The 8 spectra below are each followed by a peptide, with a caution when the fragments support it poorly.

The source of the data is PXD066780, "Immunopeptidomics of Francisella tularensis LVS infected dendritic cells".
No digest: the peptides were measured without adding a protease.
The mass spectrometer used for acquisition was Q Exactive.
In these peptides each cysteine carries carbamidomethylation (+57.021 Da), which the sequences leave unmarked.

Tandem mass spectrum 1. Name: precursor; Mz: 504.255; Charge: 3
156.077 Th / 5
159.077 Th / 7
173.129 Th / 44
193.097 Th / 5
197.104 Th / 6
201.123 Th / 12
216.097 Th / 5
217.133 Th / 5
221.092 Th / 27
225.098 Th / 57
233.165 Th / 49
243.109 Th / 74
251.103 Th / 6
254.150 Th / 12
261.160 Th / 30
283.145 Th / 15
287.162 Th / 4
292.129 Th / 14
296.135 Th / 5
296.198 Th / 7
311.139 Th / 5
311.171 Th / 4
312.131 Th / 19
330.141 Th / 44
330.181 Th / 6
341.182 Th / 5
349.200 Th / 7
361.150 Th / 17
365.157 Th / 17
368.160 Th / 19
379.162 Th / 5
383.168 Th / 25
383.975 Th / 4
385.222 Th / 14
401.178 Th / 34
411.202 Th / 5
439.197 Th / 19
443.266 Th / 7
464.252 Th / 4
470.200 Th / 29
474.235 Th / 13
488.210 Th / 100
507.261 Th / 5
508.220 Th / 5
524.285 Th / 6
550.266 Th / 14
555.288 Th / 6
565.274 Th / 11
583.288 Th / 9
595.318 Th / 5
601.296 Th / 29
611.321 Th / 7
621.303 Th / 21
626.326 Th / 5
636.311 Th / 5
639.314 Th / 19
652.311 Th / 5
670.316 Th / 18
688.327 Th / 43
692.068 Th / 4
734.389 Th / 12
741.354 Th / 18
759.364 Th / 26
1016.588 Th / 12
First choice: IFYGASIASLSASHS
ID confidence: confident, 99%
Fragment annotation: y5 = 488.210, y2 = 243.109, y2-H2O = 225.098, a2 = 233.165, int. SI-CO = 173.129, y3 = 330.141, y7 = 688.327, y4 = 401.178, b2 = 261.160, y6 = 601.296, y5-H2O = 470.200, int. YG = 221.092, y8 = 759.364, y4-H2O = 383.168, b6-H2O = 621.303, int. FYG = 368.160, int. FYGA = 439.197, y3-H2O = 312.131, b6 = 639.314, y7-H2O = 670.316, y8-H2O = 741.354, int. FY-CO = 283.145, int. YGA = 292.129, int. SI = 201.123, b7-H2O = 734.389, y6-H2O = 583.288, a6 = 611.321, int. AS = 159.077, int. ASH = 296.135, int. YG-CO = 193.097, int. YGAS = 379.162, int. GAS = 216.097, int. FY = 311.139

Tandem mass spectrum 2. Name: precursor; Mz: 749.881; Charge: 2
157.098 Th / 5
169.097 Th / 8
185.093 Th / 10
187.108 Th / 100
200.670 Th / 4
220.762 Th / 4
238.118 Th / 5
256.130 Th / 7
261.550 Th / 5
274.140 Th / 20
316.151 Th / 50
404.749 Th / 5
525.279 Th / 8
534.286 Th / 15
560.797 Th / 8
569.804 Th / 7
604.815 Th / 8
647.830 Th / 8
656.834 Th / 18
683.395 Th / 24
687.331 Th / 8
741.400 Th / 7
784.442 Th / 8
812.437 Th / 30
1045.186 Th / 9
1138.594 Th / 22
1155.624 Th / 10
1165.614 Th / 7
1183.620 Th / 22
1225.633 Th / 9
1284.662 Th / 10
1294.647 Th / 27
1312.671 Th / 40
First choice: EGKQRAAAPSAASSPA
ID confidence: probable, 90%
Fragment annotation: y2 = 187.108, b14 = 1312.671, b8 = 812.437, b14-H2O = 1294.647, b12 = 1138.594, y3 = 274.140, b14(2+) = 656.834, b11(2+) = 534.286, a14 = 1284.662, int. PS = 185.093, b13 = 1225.633, b14-H2O(2+) = 647.830, b12-H2O(2+) = 560.797, y8 = 687.331, y2-H2O = 169.097, a8 = 784.442, b11-H2O(2+) = 525.279, b12(2+) = 569.804, y3-H2O = 256.130, b7 = 741.400, int. PS-CO = 157.098

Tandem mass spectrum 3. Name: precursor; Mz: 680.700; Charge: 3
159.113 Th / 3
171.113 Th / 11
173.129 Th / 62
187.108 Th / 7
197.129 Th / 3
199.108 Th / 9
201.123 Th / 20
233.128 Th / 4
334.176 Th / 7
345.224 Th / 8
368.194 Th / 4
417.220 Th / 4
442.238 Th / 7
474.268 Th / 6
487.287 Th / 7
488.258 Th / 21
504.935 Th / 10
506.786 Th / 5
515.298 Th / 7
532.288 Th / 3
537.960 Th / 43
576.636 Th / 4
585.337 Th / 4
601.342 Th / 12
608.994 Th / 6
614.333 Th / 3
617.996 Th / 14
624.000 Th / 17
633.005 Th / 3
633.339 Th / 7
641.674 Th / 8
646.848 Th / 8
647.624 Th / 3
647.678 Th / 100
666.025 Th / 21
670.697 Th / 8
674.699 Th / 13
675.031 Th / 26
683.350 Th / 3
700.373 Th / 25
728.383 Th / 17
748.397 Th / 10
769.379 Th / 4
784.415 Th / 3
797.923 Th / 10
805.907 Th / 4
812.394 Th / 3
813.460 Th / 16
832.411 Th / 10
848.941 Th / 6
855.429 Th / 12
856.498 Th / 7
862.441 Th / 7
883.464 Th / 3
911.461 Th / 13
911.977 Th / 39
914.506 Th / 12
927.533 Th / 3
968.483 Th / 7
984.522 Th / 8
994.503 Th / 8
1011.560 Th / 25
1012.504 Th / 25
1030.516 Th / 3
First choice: SILDRYYTPTISRERAV
ID confidence: probable, 90%
Fragment annotation: a2 = 173.129, y15-NH3(2+) = 911.977, precursor-NH3(3+) = 675.031, b8 = 1012.504, y6-NH3 = 700.373, y9-NH3 = 1011.560, b2 = 201.123, y12(2+) = 728.383, y7-NH3 = 813.460, b7 = 911.461, precursor-H2O(3+) = 674.699, y14-NH3(2+) = 855.429, y8-NH3 = 914.506, y2-H2O = 171.113, y13-NH3(2+) = 797.923, b6 = 748.397, int. TP = 199.108, y3 = 345.224, b8-H2O = 994.503, y11(2+) = 646.848, y4 = 474.268, b5 = 585.337, a7 = 883.464

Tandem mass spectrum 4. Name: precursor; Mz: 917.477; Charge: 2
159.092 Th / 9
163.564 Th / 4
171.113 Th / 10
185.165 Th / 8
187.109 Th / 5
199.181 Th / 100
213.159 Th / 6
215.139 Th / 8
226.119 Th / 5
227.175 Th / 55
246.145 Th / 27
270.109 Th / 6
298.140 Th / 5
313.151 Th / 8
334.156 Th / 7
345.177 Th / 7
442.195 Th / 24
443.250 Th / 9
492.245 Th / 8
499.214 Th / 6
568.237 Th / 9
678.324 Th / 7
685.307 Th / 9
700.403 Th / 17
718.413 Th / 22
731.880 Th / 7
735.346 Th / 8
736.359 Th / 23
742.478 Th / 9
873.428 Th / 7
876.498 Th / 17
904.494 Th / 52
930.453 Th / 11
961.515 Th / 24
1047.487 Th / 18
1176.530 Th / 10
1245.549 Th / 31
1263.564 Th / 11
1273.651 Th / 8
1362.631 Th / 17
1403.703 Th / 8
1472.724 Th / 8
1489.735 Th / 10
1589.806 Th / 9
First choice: LITDKFWGPSGAESVIGG
ID confidence: probable, 90%
Fragment annotation: a2 = 199.181, b2 = 227.175, b7 = 904.494, y3 = 246.145, int. PSGAE = 442.195, b8 = 961.515, b14-H2O(2+) = 736.359, b6 = 718.413, a7 = 876.498, b6-H2O = 700.403, y11 = 930.453, b14 = 1489.735, int. IG = 171.113, b4 = 443.250, imm(W) = 159.092, int. IT = 215.139, int. TDKF = 492.245, int. PSGA = 313.151, b12 = 1273.651, int. VI-CO = 185.165, int. TDK = 345.177, y10 = 873.428, int. FW = 334.156, int. VI = 213.159, int. SV = 187.109

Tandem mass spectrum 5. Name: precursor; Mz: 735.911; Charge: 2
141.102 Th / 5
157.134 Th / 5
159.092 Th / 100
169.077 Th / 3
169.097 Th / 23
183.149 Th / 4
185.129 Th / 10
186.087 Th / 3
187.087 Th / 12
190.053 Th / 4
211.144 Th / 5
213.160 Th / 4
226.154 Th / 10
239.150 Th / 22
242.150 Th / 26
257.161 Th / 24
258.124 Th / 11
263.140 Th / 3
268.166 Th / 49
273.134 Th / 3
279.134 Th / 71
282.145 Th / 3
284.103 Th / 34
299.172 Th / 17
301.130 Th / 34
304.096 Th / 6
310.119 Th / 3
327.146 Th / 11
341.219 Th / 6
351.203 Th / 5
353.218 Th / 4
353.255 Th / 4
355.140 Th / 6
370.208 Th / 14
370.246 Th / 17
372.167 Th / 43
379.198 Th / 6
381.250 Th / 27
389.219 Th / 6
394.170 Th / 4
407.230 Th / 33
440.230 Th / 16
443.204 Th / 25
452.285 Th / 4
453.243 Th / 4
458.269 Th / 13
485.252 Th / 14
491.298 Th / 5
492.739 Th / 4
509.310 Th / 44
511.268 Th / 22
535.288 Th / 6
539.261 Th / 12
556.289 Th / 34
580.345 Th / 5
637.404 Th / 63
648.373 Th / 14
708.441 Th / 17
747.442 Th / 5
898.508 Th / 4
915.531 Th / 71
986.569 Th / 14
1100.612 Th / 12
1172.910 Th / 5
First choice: LAWNAPAVLQKPY
ID confidence: confident, 99%
Fragment annotation: imm(W) = 159.092, y8 = 915.531, y2 = 279.134, int. PAVLQK = 637.404, int. PAV = 268.166, int. PAVLQ = 509.310, int. AWN = 372.167, b5 = 556.289, y3 = 407.230, int. PAVL = 381.250, int. AWNA = 443.204, int. LQK = 370.246, y5 = 648.373, y9 = 986.569, b4 = 485.252, y8(2+) = 458.269, y10 = 1100.612, b5-NH3 = 539.261, b2 = 185.129, int. VLQ = 341.219, y3-H2O = 389.219, y4 = 535.288, a2 = 157.134, y6 = 747.442, y8-NH3 = 898.508

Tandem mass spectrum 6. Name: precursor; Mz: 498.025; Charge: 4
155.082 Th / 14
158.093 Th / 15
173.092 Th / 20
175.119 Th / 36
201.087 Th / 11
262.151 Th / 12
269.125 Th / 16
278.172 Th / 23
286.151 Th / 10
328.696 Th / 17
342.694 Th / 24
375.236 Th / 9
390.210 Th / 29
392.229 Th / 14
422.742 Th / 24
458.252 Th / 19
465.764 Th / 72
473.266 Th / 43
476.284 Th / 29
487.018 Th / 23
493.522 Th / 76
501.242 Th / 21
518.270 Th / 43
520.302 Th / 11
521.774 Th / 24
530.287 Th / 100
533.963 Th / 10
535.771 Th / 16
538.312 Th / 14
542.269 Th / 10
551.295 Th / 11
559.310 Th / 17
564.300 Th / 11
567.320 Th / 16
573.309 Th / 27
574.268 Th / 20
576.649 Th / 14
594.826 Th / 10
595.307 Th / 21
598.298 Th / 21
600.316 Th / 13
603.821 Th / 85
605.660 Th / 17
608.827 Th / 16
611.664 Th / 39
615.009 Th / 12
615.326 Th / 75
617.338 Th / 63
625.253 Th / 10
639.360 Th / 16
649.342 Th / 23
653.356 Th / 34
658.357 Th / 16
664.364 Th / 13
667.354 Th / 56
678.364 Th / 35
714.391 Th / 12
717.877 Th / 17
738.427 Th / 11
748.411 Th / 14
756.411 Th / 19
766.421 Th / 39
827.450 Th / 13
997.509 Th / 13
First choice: LTIDSHVKVETVHAQVNV
ID confidence: possible, 60%
Fragment annotation: b5 = 530.287, b11-NH3(2+) = 603.821, precursor-H2O(4+) = 493.522, b6 = 667.354, b7 = 766.421, b12-NH3(2+) = 653.356, b6-H2O = 649.342, b7-H2O = 748.411

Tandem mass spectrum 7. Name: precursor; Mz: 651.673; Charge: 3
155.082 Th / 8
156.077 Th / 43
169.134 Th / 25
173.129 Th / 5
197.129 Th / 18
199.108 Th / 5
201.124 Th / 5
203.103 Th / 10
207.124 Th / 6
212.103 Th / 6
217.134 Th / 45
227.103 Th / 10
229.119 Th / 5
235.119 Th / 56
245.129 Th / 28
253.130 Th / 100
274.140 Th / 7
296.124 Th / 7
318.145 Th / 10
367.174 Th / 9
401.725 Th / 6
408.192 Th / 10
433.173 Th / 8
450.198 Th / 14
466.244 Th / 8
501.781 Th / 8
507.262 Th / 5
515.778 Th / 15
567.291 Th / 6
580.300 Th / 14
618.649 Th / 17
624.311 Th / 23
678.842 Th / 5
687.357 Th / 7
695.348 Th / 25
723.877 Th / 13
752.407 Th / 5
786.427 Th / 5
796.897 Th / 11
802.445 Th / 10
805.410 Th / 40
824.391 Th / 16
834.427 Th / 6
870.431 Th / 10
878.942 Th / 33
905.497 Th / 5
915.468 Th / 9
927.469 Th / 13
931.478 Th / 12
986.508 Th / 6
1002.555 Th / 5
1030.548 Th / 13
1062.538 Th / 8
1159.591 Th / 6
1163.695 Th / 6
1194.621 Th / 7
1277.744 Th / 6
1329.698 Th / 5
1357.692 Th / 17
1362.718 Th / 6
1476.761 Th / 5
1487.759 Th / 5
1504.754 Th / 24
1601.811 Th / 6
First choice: VPFYVRGPNVEAGSLNPH
ID confidence: confident, 99%
Fragment annotation: y2 = 253.130, y2-H2O = 235.119, int. PF-CO = 217.134, y1 = 156.077, y15(2+) = 805.410, y16(2+) = 878.942, int. PF = 245.129, a2 = 169.134, y7 = 695.348, y6 = 624.311, b2 = 197.129, y17(3+) = 618.649, y8 = 824.391, b9(2+) = 515.778, y17(2+) = 927.469, b9 = 1030.548, y14(2+) = 723.877, y15-NH3(2+) = 796.897, y16-NH3(2+) = 870.431, int. PFY = 408.192, y3 = 367.174, int. GP = 155.082, int. PN = 212.103, y5 = 567.291, int. SL-CO = 173.129, int. SL = 201.124, a9 = 1002.555, b12 = 1329.698, b4 = 507.262, int. VE = 229.119

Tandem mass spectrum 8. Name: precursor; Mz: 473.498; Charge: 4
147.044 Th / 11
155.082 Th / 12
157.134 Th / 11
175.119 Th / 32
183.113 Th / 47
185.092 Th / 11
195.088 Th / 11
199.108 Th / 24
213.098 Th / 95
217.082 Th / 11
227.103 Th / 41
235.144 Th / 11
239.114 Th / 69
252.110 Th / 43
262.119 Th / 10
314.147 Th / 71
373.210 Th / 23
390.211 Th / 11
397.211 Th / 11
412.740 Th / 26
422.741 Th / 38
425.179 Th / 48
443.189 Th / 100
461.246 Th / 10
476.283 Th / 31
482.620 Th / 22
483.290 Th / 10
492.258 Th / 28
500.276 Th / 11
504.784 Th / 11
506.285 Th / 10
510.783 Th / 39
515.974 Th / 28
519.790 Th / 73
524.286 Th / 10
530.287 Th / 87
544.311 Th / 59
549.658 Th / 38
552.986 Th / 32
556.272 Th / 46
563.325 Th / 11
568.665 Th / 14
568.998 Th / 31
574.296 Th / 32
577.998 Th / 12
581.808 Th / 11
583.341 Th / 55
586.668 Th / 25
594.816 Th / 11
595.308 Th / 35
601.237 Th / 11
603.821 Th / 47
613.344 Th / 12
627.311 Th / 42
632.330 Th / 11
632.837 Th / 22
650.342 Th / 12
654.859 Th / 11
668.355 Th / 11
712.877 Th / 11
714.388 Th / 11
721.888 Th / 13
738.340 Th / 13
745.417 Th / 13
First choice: VDLRHKTTSPEALETHG
ID confidence: probable, 90%
Fragment annotation: y4 = 443.189, y2 = 213.098, b9(2+) = 519.790, y3 = 314.147, y4-H2O = 425.179, y5 = 556.272, y6 = 627.311, b9-H2O(2+) = 510.783, b11(2+) = 632.837, y7-H2O = 738.340, b12(2+) = 668.355, y2-H2O = 195.088